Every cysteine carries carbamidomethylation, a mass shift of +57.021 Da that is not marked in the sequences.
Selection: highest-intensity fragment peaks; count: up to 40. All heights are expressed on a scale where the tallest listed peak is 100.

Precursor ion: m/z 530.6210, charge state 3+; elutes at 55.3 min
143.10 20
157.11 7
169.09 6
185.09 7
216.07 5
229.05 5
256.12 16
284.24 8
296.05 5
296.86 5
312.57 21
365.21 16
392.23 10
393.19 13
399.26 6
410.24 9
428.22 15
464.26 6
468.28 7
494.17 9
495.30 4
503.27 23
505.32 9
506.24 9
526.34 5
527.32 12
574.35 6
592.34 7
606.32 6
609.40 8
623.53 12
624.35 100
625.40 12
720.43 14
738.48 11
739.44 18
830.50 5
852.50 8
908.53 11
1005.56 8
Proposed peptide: QPAIISQLDPVNER(+10.01)
Reliability: near certain, 99%
Share of listed intensity explained: 52%; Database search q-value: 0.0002; Protein match: ATP-dependent RNA helicase A (DHX9, Q08211); Residues: 1117-1130; Stretches of unproven order: Q1-I4, I5-Q7, N12-E13
Ions assigned:
  185.09 y1
  392.23 b4-H2O
  393.19 b4-NH3
  410.24 b4
  428.22 y3
  505.32 b5-H2O
  527.32 y4
  592.34 b6-H2O
  606.32 y5-H2O
  624.35 y5
  625.40 y5 isotope
  720.43 b7-H2O
  738.48 b7
  739.44 y6
  852.50 y7

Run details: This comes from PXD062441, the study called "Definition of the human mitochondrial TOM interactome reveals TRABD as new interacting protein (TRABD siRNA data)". The sample was prepared from Homo sapiens. Sample conditions: strain: HEK293 Flp-In T-REx; material: whole cell lysate; medium: SILAC DMEM high glucose with 10% dialyzed FBS; time: 72 h after siRNA transfection; silac mix: TRABD siRNA versus non-targeting siRNA. The peptides come from proteins digested with trypsin. Acquisition details: instrument Orbitrap Ascend, fragmentation HCD. Fragment masses are of low resolution, good to about 0.5 m/z.